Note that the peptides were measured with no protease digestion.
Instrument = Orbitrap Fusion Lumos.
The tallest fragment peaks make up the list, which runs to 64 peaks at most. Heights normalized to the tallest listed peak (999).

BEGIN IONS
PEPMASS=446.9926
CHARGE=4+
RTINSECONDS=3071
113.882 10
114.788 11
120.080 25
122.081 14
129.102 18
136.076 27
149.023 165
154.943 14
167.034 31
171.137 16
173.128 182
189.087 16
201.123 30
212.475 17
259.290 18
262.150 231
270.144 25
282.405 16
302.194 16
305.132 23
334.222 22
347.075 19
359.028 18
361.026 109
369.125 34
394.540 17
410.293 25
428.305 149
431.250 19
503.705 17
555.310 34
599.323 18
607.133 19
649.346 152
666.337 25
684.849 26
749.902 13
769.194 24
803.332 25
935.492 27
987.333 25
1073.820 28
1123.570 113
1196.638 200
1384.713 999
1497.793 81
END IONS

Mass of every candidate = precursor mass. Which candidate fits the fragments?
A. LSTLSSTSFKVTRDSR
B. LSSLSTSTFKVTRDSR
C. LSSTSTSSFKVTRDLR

Which one? B, LSSLSTSTFKVTRDSR. Count of matched b and y ions: 4 for A, 8 for B and 2 for C.

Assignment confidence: 0.99
Assigned peaks: 1384.713 (y12) | 262.150 (y2) | 1196.638 (y10) | 173.128 (a2) | 649.346 (y11^2+) | 1497.793 (y13) | 555.310 (y9^2+) | 201.123 (b2) | 270.144 (b3-18) | 120.080 (F immonium) | 431.250 (y7^2+) | 189.087 (int ST)